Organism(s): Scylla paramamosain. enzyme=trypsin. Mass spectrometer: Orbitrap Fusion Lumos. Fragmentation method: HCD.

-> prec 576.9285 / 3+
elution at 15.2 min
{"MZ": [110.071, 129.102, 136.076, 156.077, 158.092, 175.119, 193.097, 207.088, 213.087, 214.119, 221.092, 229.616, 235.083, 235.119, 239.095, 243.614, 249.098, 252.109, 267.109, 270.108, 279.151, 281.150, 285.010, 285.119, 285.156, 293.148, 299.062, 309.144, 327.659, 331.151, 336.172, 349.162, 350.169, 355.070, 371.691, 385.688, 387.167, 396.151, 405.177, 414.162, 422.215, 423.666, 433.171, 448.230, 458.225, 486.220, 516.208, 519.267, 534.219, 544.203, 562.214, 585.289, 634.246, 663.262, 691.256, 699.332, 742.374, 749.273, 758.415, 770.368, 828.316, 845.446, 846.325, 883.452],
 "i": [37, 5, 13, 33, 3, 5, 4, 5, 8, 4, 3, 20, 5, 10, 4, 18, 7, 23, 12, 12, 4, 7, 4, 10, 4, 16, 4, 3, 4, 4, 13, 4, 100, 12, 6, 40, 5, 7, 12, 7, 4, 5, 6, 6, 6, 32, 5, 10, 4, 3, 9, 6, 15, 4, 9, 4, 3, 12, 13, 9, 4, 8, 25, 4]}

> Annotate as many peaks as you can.
immonium H (110.07); immonium Y (136.08); y1 (156.08); internal GY-CO (193.10); internal PD (213.09); internal VN (214.12); internal GY (221.09); b2-NH3 (235.08); internal PH (235.12); b4^2 (243.61); b2 (252.11); y2-H2O (267.11); internal PDG (270.11); y2 (285.12); internal VNA (285.16); b5^2 (293.15); b3-H2O (331.15); b3 (349.16); b6^2 (350.17); b7^2 (385.69); y3-H2O (396.15); y3 (414.16); internal HVNA (422.22); y7^2 (423.67); internal PDGY (433.17); internal NPHV (448.23); a4 (458.23); b4 (486.22); internal PHVNA (519.27); internal PDGYE (562.21); b5 (585.29); y5 (634.25); internal PDGYEE (691.26); b6 (699.33); a7 (742.37); y6 (749.27); b7 (770.37); y7-H2O (828.32); y7 (846.33); b8 (883.45)

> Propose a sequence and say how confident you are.
HNPHVNALPDGYEEH
How sure: 99%

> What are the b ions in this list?
b2, b3, b4, b5, b6, b7 and b8.

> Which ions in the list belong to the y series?
y1, y2, y3, y5, y6 and y7.

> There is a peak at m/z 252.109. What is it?
The ion at m/z 252.109 is b2, corresponding to the first 2 residues (HN), charge 1+.

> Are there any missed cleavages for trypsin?
None present.